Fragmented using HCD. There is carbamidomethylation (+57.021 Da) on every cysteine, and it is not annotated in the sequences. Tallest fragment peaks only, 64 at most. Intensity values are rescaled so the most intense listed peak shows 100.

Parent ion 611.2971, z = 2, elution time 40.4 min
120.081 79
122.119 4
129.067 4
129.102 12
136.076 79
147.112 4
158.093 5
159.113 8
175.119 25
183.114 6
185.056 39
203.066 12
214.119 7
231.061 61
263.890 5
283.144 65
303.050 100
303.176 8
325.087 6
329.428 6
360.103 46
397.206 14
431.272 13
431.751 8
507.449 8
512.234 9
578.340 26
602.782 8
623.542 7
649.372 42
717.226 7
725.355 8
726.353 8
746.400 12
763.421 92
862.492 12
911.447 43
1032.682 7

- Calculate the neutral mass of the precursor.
  A neutral mass of 1220.580 Da follows from (m/z − 1.00728) × 2.

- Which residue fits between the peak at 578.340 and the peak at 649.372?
  The interval measures 71.032 and matches alanine (A), residue mass 71.037.

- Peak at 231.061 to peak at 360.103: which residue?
  gap=129.042; residue=glutamate (E); residue mass=129.043

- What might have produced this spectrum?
  DDEVNAFKQR, almost certain, 99%

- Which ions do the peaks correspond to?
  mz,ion
175.119,y1
303.176,y2
431.272,y3
578.340,y4
649.372,y5
763.421,y6
862.492,y7
431.751,y7++
231.061,b2
360.103,b3
158.093,y1-NH3
746.400,y6-NH3
203.066,a2
602.782,prec-NH3++
214.119,int(VN)
120.081,imm. F